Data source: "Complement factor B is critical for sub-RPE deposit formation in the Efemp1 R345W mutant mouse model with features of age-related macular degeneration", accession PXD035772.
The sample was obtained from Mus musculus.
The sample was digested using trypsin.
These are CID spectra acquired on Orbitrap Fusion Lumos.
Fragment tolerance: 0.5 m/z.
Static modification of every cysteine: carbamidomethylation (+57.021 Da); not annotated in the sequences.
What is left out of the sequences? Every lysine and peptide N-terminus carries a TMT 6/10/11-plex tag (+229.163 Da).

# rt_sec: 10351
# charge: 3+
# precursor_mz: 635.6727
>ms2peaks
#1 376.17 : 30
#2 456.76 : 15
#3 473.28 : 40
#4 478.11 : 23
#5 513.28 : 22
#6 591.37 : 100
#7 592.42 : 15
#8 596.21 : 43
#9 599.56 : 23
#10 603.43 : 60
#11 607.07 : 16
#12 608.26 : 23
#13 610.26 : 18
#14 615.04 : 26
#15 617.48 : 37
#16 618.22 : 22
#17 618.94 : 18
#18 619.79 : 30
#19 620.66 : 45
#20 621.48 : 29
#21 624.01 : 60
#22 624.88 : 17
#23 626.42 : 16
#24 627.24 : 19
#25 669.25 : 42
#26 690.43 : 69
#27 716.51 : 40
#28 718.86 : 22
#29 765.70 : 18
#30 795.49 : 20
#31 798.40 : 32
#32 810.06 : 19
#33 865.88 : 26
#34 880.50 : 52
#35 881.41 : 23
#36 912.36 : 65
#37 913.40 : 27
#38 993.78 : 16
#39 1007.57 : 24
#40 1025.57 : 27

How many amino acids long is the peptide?
13 residues long.

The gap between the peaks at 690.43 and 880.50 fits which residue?
The spacing of 190.07 matches tryptophan (W) with oxidation to kynurenine, whose residue mass is 190.07.

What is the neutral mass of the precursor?
Neutral mass = 3 × (m/z − 1.00728) = 1903.996 Da.

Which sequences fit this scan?
1. TFLVW[Trp->Kynurenin]INEEDHLR: 90%

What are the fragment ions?
456.76: y7++, 513.28: y8++, 591.37: b3, 592.42: b3 iso1, 608.26: y9++, 618.94: b8++, 669.25: y5, 690.43: b4, 798.40: y6, 865.88: b12++, 880.50: b5, 881.41: b5 iso1, 912.36: y7, 913.40: y7 iso1, 1025.57: y8